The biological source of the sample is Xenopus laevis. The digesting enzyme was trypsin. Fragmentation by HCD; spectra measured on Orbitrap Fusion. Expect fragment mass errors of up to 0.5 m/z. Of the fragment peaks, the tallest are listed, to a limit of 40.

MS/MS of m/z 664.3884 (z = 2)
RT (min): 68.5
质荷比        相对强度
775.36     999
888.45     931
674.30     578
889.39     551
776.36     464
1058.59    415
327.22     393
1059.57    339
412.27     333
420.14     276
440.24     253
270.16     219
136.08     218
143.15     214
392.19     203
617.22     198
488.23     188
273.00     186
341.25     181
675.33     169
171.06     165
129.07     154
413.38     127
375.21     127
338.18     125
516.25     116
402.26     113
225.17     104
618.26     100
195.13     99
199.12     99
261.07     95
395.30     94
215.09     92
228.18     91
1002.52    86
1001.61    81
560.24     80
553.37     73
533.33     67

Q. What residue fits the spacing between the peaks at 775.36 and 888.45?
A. Spacing 113.09 -> leucine or isoleucine (L/I), residue mass 113.08.

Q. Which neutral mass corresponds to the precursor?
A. 1326.762 Da, where the mass equals 2 times (m/z − 1.00728).

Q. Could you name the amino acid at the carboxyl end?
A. It is arginine (R).

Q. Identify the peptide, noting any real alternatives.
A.
1. GLVGIITGGASGLGR - confident, 99%

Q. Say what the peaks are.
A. 775.36 y9, 888.45 y10, 674.30 y8, 889.39 y10+i, 776.36 y9+i, 1058.59 y12, 327.22 b4 or y3-H2O, 1059.57 y12+i, 412.27 a5, 440.24 b5, 270.16 b3, 143.15 a2, 617.22 y7, 675.33 y8+i, 171.06 b2, 402.26 y4, 618.26 y7+i, 215.09 y2-NH3, 1001.61 y11, 560.24 y6, 553.37 b6

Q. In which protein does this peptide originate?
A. 3-hydroxyacyl-CoA dehydrogenase type-2 (XELAEV_18041726mg, A0A974C2R4), residues 9 to 23.